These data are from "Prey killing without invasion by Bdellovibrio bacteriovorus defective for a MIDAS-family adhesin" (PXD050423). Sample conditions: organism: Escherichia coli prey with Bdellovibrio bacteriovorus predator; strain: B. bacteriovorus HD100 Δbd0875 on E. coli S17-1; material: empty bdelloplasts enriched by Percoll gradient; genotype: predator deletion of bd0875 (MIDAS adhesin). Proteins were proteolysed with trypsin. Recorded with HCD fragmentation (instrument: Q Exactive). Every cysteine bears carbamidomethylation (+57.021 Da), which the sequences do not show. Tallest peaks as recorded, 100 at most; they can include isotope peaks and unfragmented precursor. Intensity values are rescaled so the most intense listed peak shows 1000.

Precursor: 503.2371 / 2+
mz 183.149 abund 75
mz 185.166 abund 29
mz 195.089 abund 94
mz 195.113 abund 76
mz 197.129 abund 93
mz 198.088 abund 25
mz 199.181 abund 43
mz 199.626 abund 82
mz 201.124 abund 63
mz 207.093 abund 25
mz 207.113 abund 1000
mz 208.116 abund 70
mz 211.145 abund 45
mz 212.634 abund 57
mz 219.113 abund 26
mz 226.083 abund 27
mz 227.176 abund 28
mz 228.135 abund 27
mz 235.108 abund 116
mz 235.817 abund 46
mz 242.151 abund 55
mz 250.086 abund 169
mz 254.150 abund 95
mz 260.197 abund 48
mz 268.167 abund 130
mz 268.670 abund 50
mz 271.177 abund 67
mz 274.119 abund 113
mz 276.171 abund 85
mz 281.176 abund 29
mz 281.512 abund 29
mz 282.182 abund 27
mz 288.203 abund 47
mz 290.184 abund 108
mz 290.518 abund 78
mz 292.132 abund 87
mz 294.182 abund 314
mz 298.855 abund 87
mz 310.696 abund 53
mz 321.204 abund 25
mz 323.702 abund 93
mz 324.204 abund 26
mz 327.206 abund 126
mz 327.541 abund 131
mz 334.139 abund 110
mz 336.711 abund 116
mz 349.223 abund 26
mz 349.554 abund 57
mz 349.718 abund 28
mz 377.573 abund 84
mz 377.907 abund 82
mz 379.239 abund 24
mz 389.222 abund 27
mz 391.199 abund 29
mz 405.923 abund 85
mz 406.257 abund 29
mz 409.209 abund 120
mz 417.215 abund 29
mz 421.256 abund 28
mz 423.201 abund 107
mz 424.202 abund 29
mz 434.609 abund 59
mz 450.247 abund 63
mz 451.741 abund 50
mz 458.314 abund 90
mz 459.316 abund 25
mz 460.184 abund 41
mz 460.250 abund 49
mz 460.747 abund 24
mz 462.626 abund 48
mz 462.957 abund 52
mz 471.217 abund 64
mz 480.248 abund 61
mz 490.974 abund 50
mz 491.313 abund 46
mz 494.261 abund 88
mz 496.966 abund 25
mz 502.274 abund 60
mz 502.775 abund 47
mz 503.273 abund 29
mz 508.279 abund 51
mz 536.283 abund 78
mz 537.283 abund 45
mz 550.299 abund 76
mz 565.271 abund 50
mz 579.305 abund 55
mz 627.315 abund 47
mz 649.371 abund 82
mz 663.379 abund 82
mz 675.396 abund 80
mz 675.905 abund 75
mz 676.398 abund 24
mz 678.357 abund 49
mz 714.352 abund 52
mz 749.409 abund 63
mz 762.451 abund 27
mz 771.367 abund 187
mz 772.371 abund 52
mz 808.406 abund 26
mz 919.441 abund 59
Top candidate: SFGSFADFK - near certain
Theoretical neutral mass: 1004.4603 Da; Explained intensity: 33%; Cleavages seen: 6 of 8; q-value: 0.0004; Measured neutral mass: 1004.460 Da; Termini: one end was not made by the enzyme; Residues the ladder does not order: S1-F2, F8-K9
Peaks accounted for:
* 294.182 = y2
* 409.209 = y3
* 480.248 = y4
* 627.315 = y5
* 714.352 = y6
* 771.367 = y7
* 235.108 = b2
* 292.132 = b3
* 276.171 = y2-18
* 391.199 = y3-18
* 274.119 = b3-18
* 207.113 = a2
* 334.139 = internal FAD
* 208.116 = a2 M+1
* 772.371 = y7 M+1